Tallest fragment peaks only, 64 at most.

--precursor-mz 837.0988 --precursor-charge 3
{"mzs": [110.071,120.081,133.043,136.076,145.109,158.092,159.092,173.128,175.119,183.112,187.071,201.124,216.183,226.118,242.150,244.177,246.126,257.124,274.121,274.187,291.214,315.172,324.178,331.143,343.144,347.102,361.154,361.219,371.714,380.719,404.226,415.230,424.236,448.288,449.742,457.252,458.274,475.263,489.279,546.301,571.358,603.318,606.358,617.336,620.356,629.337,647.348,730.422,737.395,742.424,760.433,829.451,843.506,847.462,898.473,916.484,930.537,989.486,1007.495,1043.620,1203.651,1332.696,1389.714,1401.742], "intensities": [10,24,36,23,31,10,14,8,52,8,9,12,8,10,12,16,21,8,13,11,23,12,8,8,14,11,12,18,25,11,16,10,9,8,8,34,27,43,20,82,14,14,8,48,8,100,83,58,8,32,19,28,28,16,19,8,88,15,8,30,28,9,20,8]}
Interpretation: (itraq4)-ATSAATLSC(cam)LGEC(cam)LSLLQQSVR, 99%
Modifications: an iTRAQ 4-plex tag on the N-terminus, carbamidomethylation on C9 and carbamidomethylation on C13
Formula: C101[13C]3H181N30[15N]O36S2
Theoretical neutral mass: 2508.2798 Da
Precursor error: -2.1 ppm
Protein: Oxysterol-binding protein-related protein 10 (Osbpl10, S4R1M9)
Protein positions: 282-303
Organism: Mus musculus
Observed mass: 2508.275 Da
Order not shown by the fragments: A1-S3
Peaks accounted for: y1 175.119, y2 274.187, y3 361.219, y4 489.279, y5 617.336, y6 730.422, y7 843.506, y8 930.537, y9 1043.620, y10 1203.651, y11 1332.696, y12 1389.714, b3 404.226, b4 475.263, b5 546.301, b6 647.348, b7 760.433, b8 847.462, b9 1007.495, y1-NH3 158.092, b4-H2O 457.252, b6-H2O 629.337, b7-H2O 742.424, b8-H2O 829.451, b9-H2O 989.486, LS-CO internal 173.128, LS-H2O internal 183.112, GE internal 187.071, LS internal 201.124, LQ internal 242.150, C(cam)L-CO internal 246.126, QQ internal 257.124, C(cam)L internal 274.121, C(cam)LG internal 331.143, LSC(cam)-H2O internal 343.144, GEC(cam) internal 347.102, LSC(cam) internal 361.154, imm C(cam) 133.043, tag ion 145.109

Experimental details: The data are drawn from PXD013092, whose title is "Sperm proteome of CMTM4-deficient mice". The sample was sourced from Mus musculus. Digestion: trypsin. Mass spectrometer: Q Exactive.